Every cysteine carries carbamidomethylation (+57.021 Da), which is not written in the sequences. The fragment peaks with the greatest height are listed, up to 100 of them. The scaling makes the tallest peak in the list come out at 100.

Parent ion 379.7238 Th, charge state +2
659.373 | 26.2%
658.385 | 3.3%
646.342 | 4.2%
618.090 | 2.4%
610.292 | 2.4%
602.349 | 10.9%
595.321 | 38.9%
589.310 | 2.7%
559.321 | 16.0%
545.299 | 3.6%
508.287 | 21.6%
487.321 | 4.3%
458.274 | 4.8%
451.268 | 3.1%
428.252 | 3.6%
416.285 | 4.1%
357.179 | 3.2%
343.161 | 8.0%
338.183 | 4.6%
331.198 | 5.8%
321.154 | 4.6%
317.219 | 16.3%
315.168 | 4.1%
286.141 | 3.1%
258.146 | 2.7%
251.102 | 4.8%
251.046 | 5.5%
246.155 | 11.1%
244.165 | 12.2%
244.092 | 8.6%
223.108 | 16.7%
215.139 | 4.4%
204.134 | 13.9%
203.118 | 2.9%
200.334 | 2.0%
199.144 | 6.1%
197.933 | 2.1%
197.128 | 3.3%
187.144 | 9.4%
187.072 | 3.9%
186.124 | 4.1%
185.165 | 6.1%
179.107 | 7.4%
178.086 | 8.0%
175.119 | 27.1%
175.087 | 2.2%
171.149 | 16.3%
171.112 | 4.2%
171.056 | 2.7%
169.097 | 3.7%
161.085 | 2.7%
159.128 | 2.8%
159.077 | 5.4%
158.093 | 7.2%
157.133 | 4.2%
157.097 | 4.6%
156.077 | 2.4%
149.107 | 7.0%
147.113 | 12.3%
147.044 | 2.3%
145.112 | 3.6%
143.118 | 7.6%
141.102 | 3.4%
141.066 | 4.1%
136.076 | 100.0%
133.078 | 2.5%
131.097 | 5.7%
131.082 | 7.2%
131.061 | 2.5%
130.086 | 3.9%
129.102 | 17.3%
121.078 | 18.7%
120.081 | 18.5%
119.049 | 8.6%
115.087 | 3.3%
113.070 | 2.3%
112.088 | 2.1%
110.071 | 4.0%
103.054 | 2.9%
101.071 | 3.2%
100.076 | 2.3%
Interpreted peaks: 659.373: y7; 129.102: a2; 317.219: y3; 204.134: y2; 147.113: y1; 244.165: y5++; 602.349: y6; 244.092: internal GDA; 343.161: b4; 157.097: b2; 487.321: y5; 315.168: a4; 416.285: y4; 186.124: y2-H2O; 130.086: y1-NH3; 286.141: internal DAV
Proposed sequence: VGDAVLGK (prob. 0.99)
PTMs: none; Formula: C33H59N9O11; Theoretical neutral mass: 757.4334 Da; Share of listed intensity explained: 23%; Source protein: Long-chain-fatty-acid--CoA ligase (LOC112282871, A9TF59)

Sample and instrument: Derived from Physcomitrium patens. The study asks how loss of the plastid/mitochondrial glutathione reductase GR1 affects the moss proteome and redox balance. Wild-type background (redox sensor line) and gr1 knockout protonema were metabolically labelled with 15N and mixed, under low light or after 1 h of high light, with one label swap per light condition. Conditions of this sample: material: protonema; treatment: high light; time: 1 h; mixed genotypes: wild type background (plastid roGFP2 sensor line) and gr1 knockout. Cleavage enzyme: trypsin. The instrument was Q Exactive, and the fragmentation method was HCD.